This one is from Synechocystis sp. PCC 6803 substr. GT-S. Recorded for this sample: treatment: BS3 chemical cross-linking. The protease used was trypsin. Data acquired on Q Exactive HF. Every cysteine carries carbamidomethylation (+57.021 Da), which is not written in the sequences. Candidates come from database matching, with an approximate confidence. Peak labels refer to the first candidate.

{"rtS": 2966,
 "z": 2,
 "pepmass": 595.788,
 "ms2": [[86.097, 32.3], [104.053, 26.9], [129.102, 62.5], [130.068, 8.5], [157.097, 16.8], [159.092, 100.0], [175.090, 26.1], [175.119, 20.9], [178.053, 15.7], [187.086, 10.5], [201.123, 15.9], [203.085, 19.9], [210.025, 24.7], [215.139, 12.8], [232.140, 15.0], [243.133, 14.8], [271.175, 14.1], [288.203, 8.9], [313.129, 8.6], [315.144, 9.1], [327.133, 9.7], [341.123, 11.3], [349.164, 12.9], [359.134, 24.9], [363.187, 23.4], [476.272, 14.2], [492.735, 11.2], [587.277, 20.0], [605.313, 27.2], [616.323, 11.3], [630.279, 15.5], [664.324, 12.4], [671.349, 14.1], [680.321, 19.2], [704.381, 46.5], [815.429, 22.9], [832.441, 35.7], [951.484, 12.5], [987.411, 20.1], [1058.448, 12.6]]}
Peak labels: 363.19 [y3 +TDK]; 476.27 [y4 +I]; 605.31 [y5 +E]; 704.38 [y6 +V]; 832.44 [y7 +Q]; 359.13 [b3 +DGW]; 129.10 [y1-H2O]; 341.12 [b3-H2O]; 587.28 [p-NH3 2+]; 215.14 [int IT]; 243.13 [int EI]; 315.14 [int WQ]; 86.10 [imm L/I]; 159.09 [imm W]
Sequence: DGWQVEITDK
Confidence in the match: 99%
Other contenders: none found
Chemical formula: C52H79N13O19
Calculated monoisotopic mass: 1189.5615 Da
Intensity explained: 52%
Backbone bonds with an ion: 5 of 9
From protein: Glycogen phosphorylase (glgP, P73511)
Observed mass: 1189.561 Da